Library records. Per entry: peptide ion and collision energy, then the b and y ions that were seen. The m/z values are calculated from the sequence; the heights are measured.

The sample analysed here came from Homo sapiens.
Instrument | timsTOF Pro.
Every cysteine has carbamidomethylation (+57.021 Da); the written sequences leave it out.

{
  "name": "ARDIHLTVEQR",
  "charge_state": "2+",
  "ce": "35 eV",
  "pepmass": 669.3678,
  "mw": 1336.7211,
  "productMz": [303.178, 1163.617, 1110.590, 593.315, 456.257, 632.336, 1035.558, 882.479, 745.420, 995.563, 706.399, 807.447, 432.220, 343.172, 531.289, 906.516],
  "h": [100.00, 77.88, 55.76, 54.88, 48.68, 46.02, 40.70, 38.94, 38.06, 37.16, 33.62, 33.62, 26.54, 22.12, 10.62, 8.85],
  "ann": ["y2", "b10", "y9", "b5", "b4", "y5", "b9", "y7", "y6", "y8", "b6", "b7", "y3", "b3", "y4", "b8"]
}

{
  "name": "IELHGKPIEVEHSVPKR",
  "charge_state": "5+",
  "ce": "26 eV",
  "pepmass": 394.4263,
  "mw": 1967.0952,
  "productMz": [586.367, 723.426, 499.335, 597.336, 400.267, 303.214, 1080.580, 645.862, 540.793, 426.738, 951.537, 362.217, 493.277, 833.452, 852.469],
  "h": [100.00, 90.67, 73.83, 71.97, 57.03, 54.20, 48.61, 41.11, 40.19, 28.03, 28.03, 27.10, 25.24, 11.21, 9.34],
  "ann": ["y5", "y6", "y4", "y10^2", "y3", "y2", "y9", "y11^2", "y9^2", "y7^2", "y8", "y6^2", "b4", "b15^2", "y7"]
}

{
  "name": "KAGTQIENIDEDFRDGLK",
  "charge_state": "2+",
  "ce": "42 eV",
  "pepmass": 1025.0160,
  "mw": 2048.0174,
  "productMz": [432.245, 599.351, 979.484, 735.415, 850.442, 842.437, 317.218, 1070.548, 588.346, 1314.617, 1094.511],
  "h": [100.00, 91.26, 79.98, 52.49, 52.49, 36.25, 30.00, 27.49, 25.00, 25.00, 16.25],
  "ann": ["y4", "b6", "y8", "y6", "y7", "b8", "y3", "b10", "y5", "b12", "y9"]
}

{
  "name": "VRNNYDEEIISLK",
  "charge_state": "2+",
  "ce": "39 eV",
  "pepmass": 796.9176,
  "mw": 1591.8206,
  "productMz": [347.229, 460.313, 762.353, 260.197, 573.397, 702.440, 1246.606, 484.263, 647.326, 1333.638, 256.177, 370.220, 1020.438, 1133.522, 891.396, 1446.722, 831.482, 946.509],
  "h": [100.00, 85.21, 77.78, 62.94, 58.01, 46.92, 41.97, 40.75, 40.75, 34.57, 32.10, 32.10, 28.39, 25.93, 14.82, 13.57, 12.35, 12.35],
  "ann": ["y3", "y4", "b6", "y2", "y5", "y6", "b10", "b4", "b5", "b11", "b2", "b3", "b8", "b9", "b7", "b12", "y7", "y8"]
}

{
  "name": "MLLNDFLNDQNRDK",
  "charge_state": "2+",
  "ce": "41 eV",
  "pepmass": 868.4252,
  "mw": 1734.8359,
  "productMz": [889.412, 245.132, 1149.565, 1264.592, 1002.496, 660.342, 847.438, 358.216, 734.354, 472.259, 418.241, 532.284, 775.369, 1076.508, 1378.635, 587.286],
  "h": [100.00, 78.86, 78.86, 73.24, 71.83, 66.21, 60.55, 56.35, 49.29, 45.07, 43.65, 33.81, 18.31, 16.91, 16.91, 14.09],
  "ann": ["y7", "b2", "y9", "y10", "y8", "y5", "b7", "b3", "b6", "b4", "y3", "y4", "y6", "b9", "y11", "b5"]
}

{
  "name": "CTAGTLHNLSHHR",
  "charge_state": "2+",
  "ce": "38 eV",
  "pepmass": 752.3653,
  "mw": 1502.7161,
  "productMz": [900.455, 763.396, 536.269, 649.353, 312.178, 449.237, 1242.645, 333.123, 855.378, 741.335, 1192.553, 1343.693, 262.086, 1171.608, 1013.539, 1055.494, 604.276, 968.462, 390.144, 1329.612, 491.192, 1114.586],
  "h": [100.00, 67.82, 60.21, 49.83, 49.15, 35.99, 26.64, 22.84, 20.41, 20.07, 18.69, 18.69, 17.65, 15.92, 15.22, 15.22, 13.49, 12.81, 9.00, 7.27, 3.81, 3.81],
  "ann": ["y7", "y6", "y4", "y5", "y2", "y3", "y11", "b3", "b8", "b7", "b11", "y12", "b2", "y10", "y8", "b10", "b6", "b9", "b4", "b12", "b5", "y9"]
}

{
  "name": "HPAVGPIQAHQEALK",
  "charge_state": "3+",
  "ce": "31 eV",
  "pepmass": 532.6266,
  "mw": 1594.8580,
  "productMz": [462.246, 596.328, 400.724, 725.383, 460.277, 363.201, 405.224, 331.234, 235.119, 567.817, 800.441, 924.490, 796.431, 725.394, 588.335, 1134.627, 729.907, 306.156, 504.772, 672.383, 260.197, 681.380, 668.841, 398.719, 633.323, 871.478, 568.802, 519.291, 559.299, 645.862, 462.749, 1037.574],
  "h": [100.00, 51.03, 41.75, 40.72, 39.18, 38.67, 37.62, 36.60, 36.08, 35.57, 29.91, 29.91, 29.37, 28.86, 27.83, 24.74, 23.71, 22.17, 22.17, 21.13, 20.10, 18.04, 16.49, 14.95, 13.40, 12.89, 12.37, 11.85, 11.85, 6.70, 6.19, 5.67],
  "ann": ["b5", "y11^2", "b8^2", "b14^2", "y4", "y6^2", "b4", "y3", "b2", "y10^2", "b8", "y8", "y7", "y6", "y5", "y10", "y14^2", "b3", "b10^2", "b7", "y2", "y13^2", "b13^2", "y7^2", "b12^2", "b9", "b11^2", "y9^2", "b6", "y12^2", "y8^2", "y9"]
}